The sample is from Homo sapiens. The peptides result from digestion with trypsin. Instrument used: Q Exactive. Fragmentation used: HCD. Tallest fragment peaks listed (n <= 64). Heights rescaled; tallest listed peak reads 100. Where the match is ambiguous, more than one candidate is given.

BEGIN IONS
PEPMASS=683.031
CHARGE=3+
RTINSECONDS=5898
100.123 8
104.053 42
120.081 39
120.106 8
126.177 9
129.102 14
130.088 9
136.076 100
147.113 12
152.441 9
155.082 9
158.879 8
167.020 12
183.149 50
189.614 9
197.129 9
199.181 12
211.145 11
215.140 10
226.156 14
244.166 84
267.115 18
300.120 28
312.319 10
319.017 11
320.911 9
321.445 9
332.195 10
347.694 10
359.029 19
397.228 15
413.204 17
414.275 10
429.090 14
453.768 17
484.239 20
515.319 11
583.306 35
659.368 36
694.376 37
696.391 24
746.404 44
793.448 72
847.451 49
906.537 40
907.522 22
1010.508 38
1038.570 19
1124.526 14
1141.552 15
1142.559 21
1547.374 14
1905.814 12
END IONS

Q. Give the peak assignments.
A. y1 = 147.113 | y2 = 244.166 | y4 = 414.275 | y5 = 515.319 | y7 = 659.368 | y8 = 746.404 | y9 = 847.451 | y10 = 1010.508 | y11 = 1141.552 | b2 = 211.145 | b7 = 694.376 | b8 = 793.448 | b9 = 906.537 | y1-H2O = 129.102 | y1-NH3 = 130.088 | y2-H2O = 226.156 | y11-NH3 = 1124.526 | a2 = 183.149 | internal-PSD = 300.120 | internal-LPSD = 413.204 | internal-PSDIA = 484.239 | internal-PSDIAV = 583.306 | imm(M) = 104.053 | imm(Y) = 136.076

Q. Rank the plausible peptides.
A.
* PLPSDIAVIMYTSGSTGLPK, very high

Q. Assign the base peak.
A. Assignment for m/z 136.076: imm(Y), i.e. the immonium ion of tyrosine.